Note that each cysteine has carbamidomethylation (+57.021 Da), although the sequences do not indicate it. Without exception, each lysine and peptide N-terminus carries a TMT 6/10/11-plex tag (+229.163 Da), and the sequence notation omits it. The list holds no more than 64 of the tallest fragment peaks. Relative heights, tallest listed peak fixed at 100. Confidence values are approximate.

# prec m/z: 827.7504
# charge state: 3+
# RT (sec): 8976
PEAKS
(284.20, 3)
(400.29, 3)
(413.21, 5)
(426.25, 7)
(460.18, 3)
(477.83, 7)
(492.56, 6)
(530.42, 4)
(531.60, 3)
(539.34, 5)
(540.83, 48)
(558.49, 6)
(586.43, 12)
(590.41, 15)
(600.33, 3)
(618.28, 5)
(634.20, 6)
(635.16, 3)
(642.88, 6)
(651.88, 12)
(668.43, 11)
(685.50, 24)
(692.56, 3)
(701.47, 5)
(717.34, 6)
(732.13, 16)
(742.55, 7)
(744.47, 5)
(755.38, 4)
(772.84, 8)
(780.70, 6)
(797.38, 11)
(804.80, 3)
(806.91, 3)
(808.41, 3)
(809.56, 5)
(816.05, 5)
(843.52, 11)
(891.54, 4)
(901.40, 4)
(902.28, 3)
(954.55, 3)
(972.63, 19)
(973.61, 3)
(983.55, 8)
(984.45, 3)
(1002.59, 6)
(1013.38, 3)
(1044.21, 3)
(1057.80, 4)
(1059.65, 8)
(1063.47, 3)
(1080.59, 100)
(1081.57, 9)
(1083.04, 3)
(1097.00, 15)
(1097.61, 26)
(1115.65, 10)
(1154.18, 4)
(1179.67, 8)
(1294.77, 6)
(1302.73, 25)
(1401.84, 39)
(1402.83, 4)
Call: GIWVGTESQDVPWEELHNR (prob. 99%)
Modified residues: only the fixed ones
Error: +0.3 ppm
Explained intensity: 71%
Protein: Fanconi anemia group F protein (FANCF, Q9NPI8)
Taxon: Homo sapiens
Measured neutral mass: 2480.229 Da
Peak labels:
y3 426.25
y4 539.34
y5 668.43
y6 797.38
y7 983.55
y8 1080.59
y8++ 540.83
y9 1179.67
y9++ 590.41
y10 1294.77
y12++ 755.38
b2 400.29
b3 586.43
b4 685.50
b5 742.55
b6 843.52
b7 972.63
b8 1059.65
b10 1302.73
b10++ 651.88
b11 1401.84
b11++ 701.47
b17++ 1097.00
b18++ 1154.18
b7-H2O 954.55
b10-H2O++ 642.88
b11-H2O++ 692.56
a3 558.49
b7 isotope 973.61
y7 isotope 984.45
y8 isotope 1081.57
b11 isotope 1402.83

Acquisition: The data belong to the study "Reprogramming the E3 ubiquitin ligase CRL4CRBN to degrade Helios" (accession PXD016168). The sample is from Homo sapiens. Sample details: run type: fraction series; strain: Jurkat; material: cells; health: T-cell acute lymphoblastic leukemia cell line; time: 4 hours; tmt channels: vehicle (DMSO) x3, ALV1 1 µM, ALV2 1 µM; fraction: 14. Proteins were subjected to digestion with trypsin. Spectra from Orbitrap Fusion Lumos, fragmentation method CID. Fragment m/z values are accurate only to about 0.5.